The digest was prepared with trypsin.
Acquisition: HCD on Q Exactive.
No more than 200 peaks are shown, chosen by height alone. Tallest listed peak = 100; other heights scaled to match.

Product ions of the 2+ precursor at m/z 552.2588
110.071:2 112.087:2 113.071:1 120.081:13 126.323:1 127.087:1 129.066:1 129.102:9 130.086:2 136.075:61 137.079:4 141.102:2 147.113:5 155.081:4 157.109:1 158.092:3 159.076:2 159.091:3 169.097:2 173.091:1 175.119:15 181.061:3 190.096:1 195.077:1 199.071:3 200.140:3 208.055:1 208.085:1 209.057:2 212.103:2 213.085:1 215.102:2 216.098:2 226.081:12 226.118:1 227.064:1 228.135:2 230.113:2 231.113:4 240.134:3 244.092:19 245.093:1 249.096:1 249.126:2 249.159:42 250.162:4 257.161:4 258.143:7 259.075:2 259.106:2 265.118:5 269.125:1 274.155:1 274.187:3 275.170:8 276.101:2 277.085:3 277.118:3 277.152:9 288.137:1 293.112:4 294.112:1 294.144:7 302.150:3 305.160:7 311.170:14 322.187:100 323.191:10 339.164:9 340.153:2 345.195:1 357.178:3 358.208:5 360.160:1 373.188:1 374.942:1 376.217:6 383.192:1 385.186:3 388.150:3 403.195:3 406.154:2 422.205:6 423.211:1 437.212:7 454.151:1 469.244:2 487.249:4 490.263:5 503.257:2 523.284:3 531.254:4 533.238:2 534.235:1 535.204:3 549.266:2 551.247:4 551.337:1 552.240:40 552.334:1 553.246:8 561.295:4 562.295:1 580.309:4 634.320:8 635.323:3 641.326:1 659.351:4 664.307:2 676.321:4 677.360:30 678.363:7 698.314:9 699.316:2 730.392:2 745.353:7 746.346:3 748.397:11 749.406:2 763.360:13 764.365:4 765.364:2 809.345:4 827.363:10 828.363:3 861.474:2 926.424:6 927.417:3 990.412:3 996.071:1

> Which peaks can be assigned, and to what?
147.113 y1+ +K, 275.170 y2+ +Q, 422.205 y3+ +M(ox), 698.314 y5+ +FE, 827.363 y6+ +E, 990.412 y7+ +Y, 277.152 b2+ +LY, 129.102 y1-H2O+, 130.086 y1-NH3+, 257.161 y2-H2O+, 258.143 y2-NH3+, 358.208 y3-CH4SO+, 487.249 y4-CH4SO+, 533.238 y4-H2O+, 634.320 y5-CH4SO+, 763.360 y6-CH4SO+, 809.345 y6-H2O+, 926.424 y7-CH4SO+, 664.307 b5-H2O+, 249.159 a2+, 120.081 immonium F, 136.075 immonium Y, 137.079 immonium Y M+1, 250.162 a2+ M+1, 423.211 y3+ M+1, 635.323 y5-CH4SO+ M+1, 699.316 y5+ M+1, 764.365 y6-CH4SO+ M+1, 765.364 y6-CH4SO+ M+2, 828.363 y6+ M+1

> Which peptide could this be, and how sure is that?
LYEFEM(ox)QK, confident

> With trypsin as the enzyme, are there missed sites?
No, none.

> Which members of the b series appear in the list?
b2.

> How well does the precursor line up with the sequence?
The computed m/z is 552.2575; the error is therefore +2.3 ppm.

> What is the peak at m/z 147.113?
Ion y1+ is the peak at m/z 147.113: the last residue (K), charge 1+.